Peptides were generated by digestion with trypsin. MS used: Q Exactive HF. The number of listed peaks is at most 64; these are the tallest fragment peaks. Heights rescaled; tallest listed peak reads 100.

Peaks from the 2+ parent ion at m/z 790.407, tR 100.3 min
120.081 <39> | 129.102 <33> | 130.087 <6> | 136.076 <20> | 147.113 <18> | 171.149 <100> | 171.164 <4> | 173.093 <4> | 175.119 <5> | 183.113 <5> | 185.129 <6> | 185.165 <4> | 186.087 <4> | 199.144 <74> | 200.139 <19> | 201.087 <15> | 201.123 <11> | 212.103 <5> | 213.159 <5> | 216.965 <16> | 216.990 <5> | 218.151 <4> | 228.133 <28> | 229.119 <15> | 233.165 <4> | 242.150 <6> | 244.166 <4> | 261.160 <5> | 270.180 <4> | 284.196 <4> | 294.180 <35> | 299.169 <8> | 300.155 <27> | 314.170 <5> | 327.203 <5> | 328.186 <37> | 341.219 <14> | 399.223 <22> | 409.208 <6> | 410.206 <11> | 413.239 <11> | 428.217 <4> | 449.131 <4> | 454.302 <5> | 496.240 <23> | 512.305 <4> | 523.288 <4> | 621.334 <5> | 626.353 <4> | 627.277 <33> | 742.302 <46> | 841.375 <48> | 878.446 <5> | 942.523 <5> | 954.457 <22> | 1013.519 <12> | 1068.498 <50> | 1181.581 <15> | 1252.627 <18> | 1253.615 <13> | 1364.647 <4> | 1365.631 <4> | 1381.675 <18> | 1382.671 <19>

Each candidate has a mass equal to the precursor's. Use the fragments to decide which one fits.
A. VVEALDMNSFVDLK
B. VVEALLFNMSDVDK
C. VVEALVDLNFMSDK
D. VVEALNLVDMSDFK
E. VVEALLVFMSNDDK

D, i.e. VVEALNLVDMSDFK. Looking at matched b and y ions, we get 9 for A, 9 for B, 10 for C, 17 for D and 9 for E.

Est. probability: 99%
Ion assignments:
120.081  F immonium
129.102  y1-H2O
130.087  y1-NH3
147.113  y1
171.149  a2
173.093  int EA-CO
185.129  int AL
185.165  int LV-CO
199.144  b2
200.139  int LN-CO
201.087  int EA
201.123  int VE-CO
213.159  int LV
228.133  int LN
229.119  int VE
294.180  y2
299.169  int ALN
300.155  int VEA
314.170  int EAL
327.203  int NLV
328.186  b3
341.219  int LNL
399.223  b4
409.208  y3
413.239  int VEAL
449.131  int DMSD
496.240  y4
512.305  b5
626.353  b6
627.277  y5
742.302  y6
841.375  y7
954.457  y8
1068.498  y9
1181.581  y10
1252.627  y11
1364.647  y12-NH3
1381.675  y12
1382.671  y12 isotope